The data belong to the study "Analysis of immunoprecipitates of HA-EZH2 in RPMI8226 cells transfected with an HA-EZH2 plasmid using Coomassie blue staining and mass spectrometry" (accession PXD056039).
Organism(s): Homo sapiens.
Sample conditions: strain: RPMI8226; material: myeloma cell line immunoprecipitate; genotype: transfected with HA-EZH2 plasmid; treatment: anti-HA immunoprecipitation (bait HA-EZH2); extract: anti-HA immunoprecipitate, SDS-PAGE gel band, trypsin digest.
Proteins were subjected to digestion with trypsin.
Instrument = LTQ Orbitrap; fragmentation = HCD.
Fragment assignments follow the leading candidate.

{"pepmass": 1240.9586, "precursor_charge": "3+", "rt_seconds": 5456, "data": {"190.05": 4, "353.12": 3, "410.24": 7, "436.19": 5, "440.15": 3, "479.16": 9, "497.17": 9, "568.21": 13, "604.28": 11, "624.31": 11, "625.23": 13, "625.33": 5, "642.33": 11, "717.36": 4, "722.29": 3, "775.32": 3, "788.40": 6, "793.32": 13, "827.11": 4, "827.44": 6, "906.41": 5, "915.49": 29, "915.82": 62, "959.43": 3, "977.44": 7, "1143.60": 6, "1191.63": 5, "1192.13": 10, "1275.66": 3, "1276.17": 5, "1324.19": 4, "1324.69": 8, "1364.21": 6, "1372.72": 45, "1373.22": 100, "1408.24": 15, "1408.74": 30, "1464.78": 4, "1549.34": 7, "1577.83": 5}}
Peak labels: 1373.22 -> y26^2+ isotope; 1372.72 -> y26^2+; 1408.74 -> y27^2+ isotope; 1408.24 -> y27^2+; 793.32 -> b8; 568.21 -> b5; 625.23 -> b6; 624.31 -> y6; 642.33 -> y12^2+; 1192.13 -> y22^2+ isotope; 479.16 -> b4-H2O; 497.17 -> b4; 1324.69 -> y25^2+ isotope; 977.44 -> b10; 1364.21 -> y26-NH3^2+; 906.41 -> b9; 1276.17 -> y24^2+ isotope; 1191.63 -> y22^2+; 1464.78 -> y28^2+; 190.05 -> b1; 1324.19 -> y25^2+; 959.43 -> b10-H2O; 353.12 -> b2; 440.15 -> b3; 722.29 -> b7; 775.32 -> b8-H2O; 1275.66 -> y24^2+
Possible sequences: {"[Acetyl]-M[Oxidation]YSGAGPALAPPAPPPPIQGYAFKPPPRPDFGTSGR": 0.90}
Modified residues: acetylation on the N-terminus and oxidation on M1 | Precursor mass error: -0.5 ppm | Explained intensity: 69% | Bond coverage: 15 of 35 | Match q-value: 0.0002 | Order not shown by the fragments: A13-P14, P15-K24, P25-D30, F31-R36